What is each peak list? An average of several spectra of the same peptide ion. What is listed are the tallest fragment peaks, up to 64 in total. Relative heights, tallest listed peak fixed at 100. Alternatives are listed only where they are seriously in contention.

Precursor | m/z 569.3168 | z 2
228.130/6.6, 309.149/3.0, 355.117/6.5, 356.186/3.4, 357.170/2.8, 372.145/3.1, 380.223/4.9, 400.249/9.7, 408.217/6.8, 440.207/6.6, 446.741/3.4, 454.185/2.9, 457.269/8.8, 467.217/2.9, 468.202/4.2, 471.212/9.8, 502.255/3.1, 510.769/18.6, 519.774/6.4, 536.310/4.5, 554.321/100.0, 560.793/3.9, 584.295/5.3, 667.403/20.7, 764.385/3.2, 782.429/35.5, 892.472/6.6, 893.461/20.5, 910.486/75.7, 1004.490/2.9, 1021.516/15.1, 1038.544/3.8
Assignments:
y4 400.249
y5 +G 457.269
y6 +P 554.321
y7 +I 667.403
y8 +D 782.429
y9 +Q 910.486
y10 +Q 1038.544
y10 2+ 519.774
b2 +VQ 228.130
b3 +Q 356.186
b4 +D 471.212
b5 +I 584.295
y9-NH3 893.461
y9-H2O 2+ 446.741
y10-NH3 1021.516
y10-H2O 2+ 510.769
b4-NH3 454.185
p-NH3 2+ 560.793
PGPG internal 309.149
QDI internal 357.170
QQD internal 372.145
PGPGV internal 408.217
Putative peptide: VQQDIPGPGVK
Conf.: almost certain
Not ruled out: none
Modified residues: none
Chemical formula: C50H84N14O16
Calculated monoisotopic mass: 1136.6190 Da
Stretches of unproven order: P8-K11

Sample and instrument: In terms of species, the sample is from Zea mays. For these spectra the fragmentation method was CID.